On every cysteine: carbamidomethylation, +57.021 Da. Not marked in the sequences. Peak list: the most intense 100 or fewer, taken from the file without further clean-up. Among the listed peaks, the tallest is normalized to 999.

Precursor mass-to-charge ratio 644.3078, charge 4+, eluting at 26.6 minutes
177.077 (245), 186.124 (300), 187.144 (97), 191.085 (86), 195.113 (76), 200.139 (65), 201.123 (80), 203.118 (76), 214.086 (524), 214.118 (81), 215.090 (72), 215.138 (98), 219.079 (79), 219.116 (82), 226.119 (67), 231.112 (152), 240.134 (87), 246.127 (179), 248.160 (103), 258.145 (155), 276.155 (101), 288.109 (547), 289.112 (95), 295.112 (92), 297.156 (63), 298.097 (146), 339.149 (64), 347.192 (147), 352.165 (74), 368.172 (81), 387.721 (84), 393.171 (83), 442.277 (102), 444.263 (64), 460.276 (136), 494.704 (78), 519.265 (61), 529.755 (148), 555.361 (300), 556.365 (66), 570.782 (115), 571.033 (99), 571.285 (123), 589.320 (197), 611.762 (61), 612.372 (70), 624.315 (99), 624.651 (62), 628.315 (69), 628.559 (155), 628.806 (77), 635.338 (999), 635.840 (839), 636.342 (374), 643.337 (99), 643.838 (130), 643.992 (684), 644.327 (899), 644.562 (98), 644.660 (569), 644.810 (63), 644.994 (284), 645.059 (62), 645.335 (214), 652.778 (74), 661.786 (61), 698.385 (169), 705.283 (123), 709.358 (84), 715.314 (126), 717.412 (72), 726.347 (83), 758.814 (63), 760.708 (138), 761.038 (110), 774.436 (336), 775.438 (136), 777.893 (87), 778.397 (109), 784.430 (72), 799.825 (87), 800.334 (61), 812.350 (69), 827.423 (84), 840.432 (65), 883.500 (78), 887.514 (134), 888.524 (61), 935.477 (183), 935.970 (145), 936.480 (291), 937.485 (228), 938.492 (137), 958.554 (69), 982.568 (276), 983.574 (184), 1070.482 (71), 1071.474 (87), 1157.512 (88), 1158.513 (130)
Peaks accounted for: 276.155 y2, 347.192 y3, 460.276 y4, 589.320 y5, 717.412 y6, 774.436 y7, 387.721 y7^2, 887.514 y8, 444.263 y8^2, 958.554 y9, 709.358 y13^2, 777.893 y14^2, 935.477 y17^2, 760.708 y20^3, 570.782 y20^4, 295.112 b2, 705.283 b5, 1157.512 b9, 258.145 y2-H2O, 231.112 b2-CH4SO, 368.172 b3-CH4SO, 799.825 b13-H2O^2, 571.033 y20^4 iso1, 571.285 y20^4 iso2, 761.038 y20^3 iso1, 775.438 y7 iso1, 778.397 y14^2 iso1, 800.334 b13-H2O^2 iso1, 888.524 y8 iso1, 935.970 y17^2 iso1, 936.480 y17^2 iso2
First choice: FM[+15.9949]HCLPAFHNDETALGKEIAEK (almost certain)
Monoisotopic mass: 2573.2043 Da
Precursor mass error: -0.8 ppm
Matched intensity: 24%
Bond coverage: 12 of 21
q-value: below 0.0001
Protein: Ornithine carbamoyltransferase (argI, B6EMS6)
Organism: Aliivibrio salmonicida
Observed mass: 2573.202 Da
Residues the ladder does not order: F1-M2, H3-L5, P6-F8, N10-T13, E21-K22

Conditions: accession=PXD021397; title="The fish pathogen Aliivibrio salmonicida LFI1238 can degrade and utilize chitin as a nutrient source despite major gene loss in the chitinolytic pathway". Sample organism: Aliivibrio salmonicida LFI1238. Experimental condition: strain: LFI1238; medium: minimal medium with 1% beta-chitin as sole carbon source; time: mid-exponential phase. Protease: trypsin. How were the spectra acquired? On Q Exactive, using HCD.